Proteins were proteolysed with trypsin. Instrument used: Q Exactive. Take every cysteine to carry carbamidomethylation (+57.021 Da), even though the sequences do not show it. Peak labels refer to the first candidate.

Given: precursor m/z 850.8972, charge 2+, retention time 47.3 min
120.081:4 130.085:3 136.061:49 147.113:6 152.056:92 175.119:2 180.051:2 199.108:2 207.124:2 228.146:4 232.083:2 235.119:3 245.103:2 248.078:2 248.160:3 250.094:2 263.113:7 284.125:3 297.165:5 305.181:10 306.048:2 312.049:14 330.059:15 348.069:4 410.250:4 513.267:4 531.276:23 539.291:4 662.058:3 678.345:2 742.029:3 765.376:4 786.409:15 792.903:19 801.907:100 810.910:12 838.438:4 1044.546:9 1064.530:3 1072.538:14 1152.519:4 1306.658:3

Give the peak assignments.
y_1 +K: 147.113
y_2 +T: 248.160
y_3 +G: 305.181
y_5 +PE: 531.276
y_6 +F: 678.345
y_7 +S: 765.376
y_10 +IGE: 1064.530
y_12 +LE: 1306.658
b_2 +RA: 228.146
y_1-NH3: 130.085
y_5-H2O: 513.267
b_3-H3PO4: 297.165
b_4-H3PO4: 410.250
b_5-H3PO4: 539.291
b_8-H3PO4: 838.438
b_10-H3PO4: 1072.538
p-H3PO4²⁺: 801.907
PEG internal: 284.125
immonium F: 120.081

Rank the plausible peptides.
* RAS[Phospho]LEIGESFPEGTK 0.99

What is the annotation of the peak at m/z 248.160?
mz=248.160; ion=y_2; description=the last 2 residues (TK), charge 1+